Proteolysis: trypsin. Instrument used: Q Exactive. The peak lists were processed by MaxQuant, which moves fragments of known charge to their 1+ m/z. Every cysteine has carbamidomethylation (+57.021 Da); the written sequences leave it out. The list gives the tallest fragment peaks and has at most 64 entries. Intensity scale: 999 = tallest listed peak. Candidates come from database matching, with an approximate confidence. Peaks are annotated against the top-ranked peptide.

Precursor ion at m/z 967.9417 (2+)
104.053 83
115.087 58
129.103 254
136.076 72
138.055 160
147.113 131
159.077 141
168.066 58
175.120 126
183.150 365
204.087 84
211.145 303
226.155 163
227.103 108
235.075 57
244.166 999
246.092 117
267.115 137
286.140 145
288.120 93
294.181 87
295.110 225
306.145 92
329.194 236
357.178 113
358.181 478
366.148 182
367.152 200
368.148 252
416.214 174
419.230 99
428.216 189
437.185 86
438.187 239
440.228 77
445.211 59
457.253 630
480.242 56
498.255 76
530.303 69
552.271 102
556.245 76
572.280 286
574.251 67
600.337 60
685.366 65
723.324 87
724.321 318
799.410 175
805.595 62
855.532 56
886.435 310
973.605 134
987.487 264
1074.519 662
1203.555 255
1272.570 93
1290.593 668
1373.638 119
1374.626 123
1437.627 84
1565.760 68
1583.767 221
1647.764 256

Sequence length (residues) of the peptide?
18 residues in total.

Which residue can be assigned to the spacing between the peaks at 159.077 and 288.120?
Gap: 129.043 | Match: glutamate (E) | Residue mass: 129.043

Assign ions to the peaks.
104.05: Imm-M
159.08: b2
175.12: y1
288.12: b3
329.19: y3
357.18: int IDQ
358.18: int PLM[Oxidation]
416.21: int TSNI
440.23: y4-NH3
445.21: int PLM[Oxidation]S
457.25: y4
480.24: b5-H2O
498.26: b5
572.28: y5
574.25: int PLM[Oxidation]SE
685.37: y6
799.41: y7
886.44: y8
987.49: y9
1074.52: y10
1203.56: y11
1272.57: y12-H2O
1290.59: y12
1373.64: y13-CH4SO
1437.63: y13
1583.77: y15-CH4SO
1647.76: y15

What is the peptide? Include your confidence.
TGEPLM[Oxidation]SESTSNIDQGPR
Conf.: 99%

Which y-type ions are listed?
y1, y3, y4, y5, y6, y7, y8, y9, y10, y11, y12, y13 and y15.

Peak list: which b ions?
b2, b3 and b5.